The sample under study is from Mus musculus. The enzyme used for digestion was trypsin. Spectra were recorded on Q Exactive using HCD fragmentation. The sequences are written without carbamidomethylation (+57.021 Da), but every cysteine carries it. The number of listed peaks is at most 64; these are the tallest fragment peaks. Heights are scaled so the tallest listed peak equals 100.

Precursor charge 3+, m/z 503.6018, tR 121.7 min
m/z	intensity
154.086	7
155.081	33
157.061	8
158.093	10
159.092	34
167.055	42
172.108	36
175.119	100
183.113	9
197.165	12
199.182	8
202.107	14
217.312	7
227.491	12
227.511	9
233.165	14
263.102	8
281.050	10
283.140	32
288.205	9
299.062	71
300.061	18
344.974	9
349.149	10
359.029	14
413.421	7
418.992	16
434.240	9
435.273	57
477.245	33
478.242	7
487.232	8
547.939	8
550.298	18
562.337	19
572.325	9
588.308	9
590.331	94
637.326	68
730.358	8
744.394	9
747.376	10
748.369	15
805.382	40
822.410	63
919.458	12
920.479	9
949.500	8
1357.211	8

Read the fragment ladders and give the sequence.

For the precursor at m/z 503.6018 in charge state 3+, the neutral mass is 1507.784 Da.

y-ion series, C-terminus onward, starting at 19.018 (water plus a proton):
y1 175.119: +156.101 = R
y2 288.205: +113.086 = L/I
y3 435.273: +147.068 = F
y4 550.298: +115.025 = D
y5 637.326: +87.028 = S
y7 822.410: +185.084 = a gap that fits A + N, or G + Q (order open)
y8 919.458: +97.048 = P
Between the last y ion and the whole peptide (MH+): 589.33 = an unresolved gap

The b-ion series, read from the N-terminus, with a start of 1.007 (one proton):
b? 477.245: +476.238 = an unresolved gap
b? 590.331: +113.086 = L/I
b? 744.394: +154.063 = a gap that fits G + P (order open)

Across the two ladders, b 744.394 to the complement of y 822.410: 57.01 = G
Across the two ladders, b 744.394 to the complement of y 637.326: 128.08 = Q

Partial sequence: [476.238]LPGQSDFLR. L is written for L/I.

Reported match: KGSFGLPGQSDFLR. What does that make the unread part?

Gap 476.238 -> KGSFG (476.238)
The peptide's calculated mass is 1507.778 Da.

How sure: near certain, 99%
Labelled peaks:
* 175.119 = y1
* 590.331 = b6
* 637.326 = y5
* 822.410 = y7
* 435.273 = y3
* 805.382 = y7-NH3
* 155.081 = internal PG
* 477.245 = b5
* 283.140 = internal PGQ
* 562.337 = a6
* 550.298 = y4
* 748.369 = y6-NH3
* 919.458 = y8
* 747.376 = y6-H2O
* 158.093 = y1-NH3
* 349.149 = internal GSFG
* 288.205 = y2
* 744.394 = b8
* 572.325 = b6-H2O
* 263.102 = internal DF